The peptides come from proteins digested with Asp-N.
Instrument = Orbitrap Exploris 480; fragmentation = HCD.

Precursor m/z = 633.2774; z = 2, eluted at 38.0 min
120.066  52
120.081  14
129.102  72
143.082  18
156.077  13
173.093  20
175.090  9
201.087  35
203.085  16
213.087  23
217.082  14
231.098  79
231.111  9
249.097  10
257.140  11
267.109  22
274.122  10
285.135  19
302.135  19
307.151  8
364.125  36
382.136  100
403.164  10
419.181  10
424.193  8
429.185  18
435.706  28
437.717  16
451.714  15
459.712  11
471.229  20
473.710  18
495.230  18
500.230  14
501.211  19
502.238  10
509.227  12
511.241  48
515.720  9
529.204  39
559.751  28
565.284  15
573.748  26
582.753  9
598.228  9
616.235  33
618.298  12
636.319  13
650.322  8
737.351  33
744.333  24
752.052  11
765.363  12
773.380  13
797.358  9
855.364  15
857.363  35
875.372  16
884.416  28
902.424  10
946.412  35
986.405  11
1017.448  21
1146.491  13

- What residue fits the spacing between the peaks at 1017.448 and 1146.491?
  The step is 129.043; glutamate (E) has residue mass 129.043 and matches it.

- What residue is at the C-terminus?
  Threonine [T].

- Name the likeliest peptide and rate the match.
  DEHFSKMAAET
Est. probability: 99%
Lower-ranked matches: none close

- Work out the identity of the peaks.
  120.066 y1, 120.081 immonium F, 143.082 int(AA), 173.093 int(AE-CO), 175.090 int(MA-CO), 201.087 int(AE), 203.085 int(MA), 217.082 a2, 231.098 y2-H2O, 249.097 int(EH-H2O), 257.140 int(HF-CO), 267.109 int(EH), 274.122 int(MAA), 285.135 int(HF), 302.135 y3-H2O, 364.125 b3-H2O, 382.136 b3, 403.164 int(MAAE), 429.185 b7-H2O²⁺, 473.710 b8²⁺, 501.211 a4, 502.238 y9-H2O²⁺, 509.227 b9²⁺, 511.241 y9²⁺, 529.204 b4, 573.748 b10²⁺, 598.228 b5-H2O, 616.235 b5, 650.322 y6, 737.351 y7, 744.333 b6, 857.363 b7-H2O, 875.372 b7, 884.416 y8, 946.412 b8, 1017.448 b9, 1146.491 b10

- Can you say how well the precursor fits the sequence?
  Compared with the calculated m/z (633.2770), the error amounts to +0.7 ppm.

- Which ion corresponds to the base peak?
  The ion observed at m/z 382.136 is b3. It represents the first 3 residues (DEH), charge 1+.